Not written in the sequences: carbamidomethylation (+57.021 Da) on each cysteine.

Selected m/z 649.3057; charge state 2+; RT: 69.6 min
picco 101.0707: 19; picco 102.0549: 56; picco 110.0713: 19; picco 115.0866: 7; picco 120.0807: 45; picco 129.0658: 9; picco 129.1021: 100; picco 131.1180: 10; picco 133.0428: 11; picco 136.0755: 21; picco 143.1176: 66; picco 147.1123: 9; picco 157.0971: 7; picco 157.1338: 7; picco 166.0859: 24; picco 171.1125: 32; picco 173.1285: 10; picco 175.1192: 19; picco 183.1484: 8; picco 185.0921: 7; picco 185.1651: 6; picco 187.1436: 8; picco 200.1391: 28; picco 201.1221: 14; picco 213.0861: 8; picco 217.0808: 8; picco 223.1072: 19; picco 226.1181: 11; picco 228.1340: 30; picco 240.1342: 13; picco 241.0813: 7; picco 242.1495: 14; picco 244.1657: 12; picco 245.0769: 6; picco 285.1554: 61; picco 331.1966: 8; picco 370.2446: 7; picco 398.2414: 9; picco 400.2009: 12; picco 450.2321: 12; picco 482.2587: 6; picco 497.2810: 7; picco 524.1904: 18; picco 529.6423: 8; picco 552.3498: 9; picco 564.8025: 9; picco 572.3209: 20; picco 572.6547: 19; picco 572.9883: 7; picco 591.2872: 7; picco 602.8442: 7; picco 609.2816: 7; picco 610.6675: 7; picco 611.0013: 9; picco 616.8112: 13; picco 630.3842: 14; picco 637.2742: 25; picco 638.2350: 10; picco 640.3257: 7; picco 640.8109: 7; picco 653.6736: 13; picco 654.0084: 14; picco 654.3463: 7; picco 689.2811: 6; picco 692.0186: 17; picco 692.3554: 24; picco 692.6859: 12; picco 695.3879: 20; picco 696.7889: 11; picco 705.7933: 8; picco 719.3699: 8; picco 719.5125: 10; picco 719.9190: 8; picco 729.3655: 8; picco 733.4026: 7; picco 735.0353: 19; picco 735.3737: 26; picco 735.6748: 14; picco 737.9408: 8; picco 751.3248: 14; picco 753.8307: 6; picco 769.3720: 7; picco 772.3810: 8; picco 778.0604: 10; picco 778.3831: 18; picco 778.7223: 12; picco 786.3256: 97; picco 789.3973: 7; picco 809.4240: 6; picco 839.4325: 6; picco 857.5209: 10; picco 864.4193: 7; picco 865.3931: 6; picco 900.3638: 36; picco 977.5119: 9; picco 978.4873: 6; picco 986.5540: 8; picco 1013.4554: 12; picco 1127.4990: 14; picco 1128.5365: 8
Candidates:
  GINLNPCEHIM [99%]
Calculated mass: 1296.5955 Da
Intensity explained: 32%
Bond coverage: 7 of 10
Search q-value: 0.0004
Observed mass: 1296.597 Da
Stretches of unproven order: G1-I2, H9-M11
Peak labels:
400.20	y3
689.28	y5
786.33	y6
900.36	y7
1013.46	y8
1127.50	y9
171.11	b2
285.16	b3
398.24	b4
769.37	b7
143.12	a2
370.24	a4
524.19	int. PCEH
637.27	int. PCEHI
102.05	Imm-E
110.07	Imm-H
133.04	Imm-C(cam)

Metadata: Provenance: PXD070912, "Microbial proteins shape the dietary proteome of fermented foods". Sample details: material: tempeh; extract: SDS lysate, S-Trap tryptic peptides. The proteins were cleaved with trypsin. MS2 spectra: HCD, acquired on Orbitrap Exploris 480.